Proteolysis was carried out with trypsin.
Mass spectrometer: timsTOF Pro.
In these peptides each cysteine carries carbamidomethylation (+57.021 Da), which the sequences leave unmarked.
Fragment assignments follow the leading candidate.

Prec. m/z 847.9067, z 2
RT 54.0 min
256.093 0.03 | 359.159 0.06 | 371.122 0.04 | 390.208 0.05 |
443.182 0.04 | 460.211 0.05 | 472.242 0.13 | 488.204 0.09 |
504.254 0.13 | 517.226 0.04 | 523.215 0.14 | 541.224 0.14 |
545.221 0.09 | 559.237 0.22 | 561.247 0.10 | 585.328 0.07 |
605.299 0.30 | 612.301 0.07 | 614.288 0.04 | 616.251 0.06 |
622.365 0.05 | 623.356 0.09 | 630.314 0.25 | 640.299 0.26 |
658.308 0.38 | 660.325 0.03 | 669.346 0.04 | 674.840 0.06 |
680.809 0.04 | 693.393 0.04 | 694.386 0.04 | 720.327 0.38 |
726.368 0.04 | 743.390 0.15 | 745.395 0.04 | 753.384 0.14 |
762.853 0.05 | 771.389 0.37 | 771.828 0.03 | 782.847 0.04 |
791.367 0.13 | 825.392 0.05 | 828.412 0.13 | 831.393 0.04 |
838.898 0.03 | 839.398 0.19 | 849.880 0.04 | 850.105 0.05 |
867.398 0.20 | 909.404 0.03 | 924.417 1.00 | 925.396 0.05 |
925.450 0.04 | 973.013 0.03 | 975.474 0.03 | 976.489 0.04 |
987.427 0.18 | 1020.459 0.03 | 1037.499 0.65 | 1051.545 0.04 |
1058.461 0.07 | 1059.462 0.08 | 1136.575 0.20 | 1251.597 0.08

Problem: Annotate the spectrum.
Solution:
390.208 y3
504.254 y4
605.299 y5
720.327 y6
867.398 y7
924.417 y8
1037.499 y9
1136.575 y10
1251.597 y11
762.853 y14 2+
791.367 y15 2+
559.237 b6
658.308 b7
771.389 b8
828.412 b9
975.474 b10
782.847 y15-NH3 2+
541.224 b6-H2O
640.299 b7-H2O
753.384 b8-H2O
630.314 a7
743.390 a8
838.898 prec-H2O 2+
839.398 prec-NH3 2+
359.159 internal GSDV

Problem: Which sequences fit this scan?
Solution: LGEGSDVLGFDTNQSR
Conf.: almost certain, 99%
Alternatives: none close